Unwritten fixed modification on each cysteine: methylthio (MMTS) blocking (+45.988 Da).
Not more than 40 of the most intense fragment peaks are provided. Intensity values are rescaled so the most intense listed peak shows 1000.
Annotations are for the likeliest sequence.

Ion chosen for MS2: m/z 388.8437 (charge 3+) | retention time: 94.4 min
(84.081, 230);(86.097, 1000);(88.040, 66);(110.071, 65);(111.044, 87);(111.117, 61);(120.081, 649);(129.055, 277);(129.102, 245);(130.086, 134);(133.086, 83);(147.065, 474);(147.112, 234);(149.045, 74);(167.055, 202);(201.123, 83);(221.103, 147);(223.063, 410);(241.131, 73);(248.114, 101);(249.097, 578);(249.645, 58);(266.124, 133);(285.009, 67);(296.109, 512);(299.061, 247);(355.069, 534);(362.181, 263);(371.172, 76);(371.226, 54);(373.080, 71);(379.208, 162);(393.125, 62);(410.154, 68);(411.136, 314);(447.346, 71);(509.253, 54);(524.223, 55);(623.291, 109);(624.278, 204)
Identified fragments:
- y(1), 147.112
- y(2), 296.109
- y(3), 411.136
- y(4), 524.223
- b(2), 266.124
- b(3), 379.208
- y(1)-18, 129.102
- y(1)-17, 130.086
- y(3)-18, 393.125
- b(2)-18, 248.114
- b(2)-17, 249.097
- b(3)-17, 362.181
- b(4)-17, 509.253
- b(5)-18, 623.291
- b(5)-17, 624.278
- imm(K-17), 84.081
- imm(L/I), 86.097
- imm(D), 88.040
- imm(H), 110.071
- imm(F), 120.081
Top hit: QHLFDLN[Deamidated]CK, probability 0.98
Mods: deamidation on N7; Share of listed intensity explained: 62%; Cleavages seen: 6 of 8; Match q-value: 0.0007; Protein's organism: Homo sapiens; Observed mass: 1163.509 Da

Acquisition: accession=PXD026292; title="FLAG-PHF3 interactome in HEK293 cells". organism=Homo sapiens. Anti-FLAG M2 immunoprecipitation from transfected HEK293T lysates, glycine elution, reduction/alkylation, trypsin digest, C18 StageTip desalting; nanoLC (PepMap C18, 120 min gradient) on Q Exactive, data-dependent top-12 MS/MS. Experimental condition: strain: HEK293T; material: cells (anti-FLAG immunoprecipitate); time: 48 h after transfection. Digested with trypsin. Run on Q Exactive, fragmented with HCD.